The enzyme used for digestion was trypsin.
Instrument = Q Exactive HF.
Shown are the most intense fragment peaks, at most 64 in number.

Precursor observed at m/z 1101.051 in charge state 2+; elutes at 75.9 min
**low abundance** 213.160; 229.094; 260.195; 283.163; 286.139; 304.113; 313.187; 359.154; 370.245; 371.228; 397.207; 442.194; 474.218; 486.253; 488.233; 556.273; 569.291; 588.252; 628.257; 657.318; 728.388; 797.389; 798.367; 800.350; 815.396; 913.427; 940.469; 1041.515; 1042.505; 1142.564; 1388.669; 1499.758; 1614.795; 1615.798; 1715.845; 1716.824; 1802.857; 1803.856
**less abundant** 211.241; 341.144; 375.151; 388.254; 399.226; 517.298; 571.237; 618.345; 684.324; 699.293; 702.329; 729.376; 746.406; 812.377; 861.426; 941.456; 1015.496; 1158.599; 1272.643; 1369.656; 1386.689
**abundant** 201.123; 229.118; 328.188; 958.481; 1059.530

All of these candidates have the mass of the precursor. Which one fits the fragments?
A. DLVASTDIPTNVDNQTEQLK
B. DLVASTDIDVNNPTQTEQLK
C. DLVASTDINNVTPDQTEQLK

C
The counts of b and y ions that match are 15 for A, 15 for B and 21 for C.

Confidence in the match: 99%
Ion assignments: 201.123 (a2); 213.160 (int(LV)); 229.094 (int(NN)); 229.118 (b2); 260.195 (y2); 304.113 (int(STD)); 328.188 (b3); 341.144 (int(PDQ)); 359.154 (int(QTE)); 370.245 (y3-H2O); 371.228 (y3-NH3); 375.151 (int(ASTD)); 388.254 (y3); 399.226 (b4); 442.194 (int(TPDQ)); 486.253 (b5); 517.298 (y4); 569.291 (b6-H2O); 571.237 (int(PDQTE)); 618.345 (y5); 684.324 (b7-H2O); 699.293 (int(PDQTEQ)); 702.329 (b7); 728.388 (y6-H2O); 729.376 (y6-NH3); 746.406 (y6); 861.426 (y7); 940.469 (y8-H2O); 941.456 (y8-NH3); 958.481 (y8); 1041.515 (y9-H2O); 1042.505 (y9-NH3); 1059.530 (y9); 1142.564 (b11); 1158.599 (y10); 1272.643 (y11); 1369.656 (y12-NH3); 1386.689 (y12); 1499.758 (y13); 1614.795 (y14); 1715.845 (y15); 1802.857 (y16); 1803.856 (y16 iso1)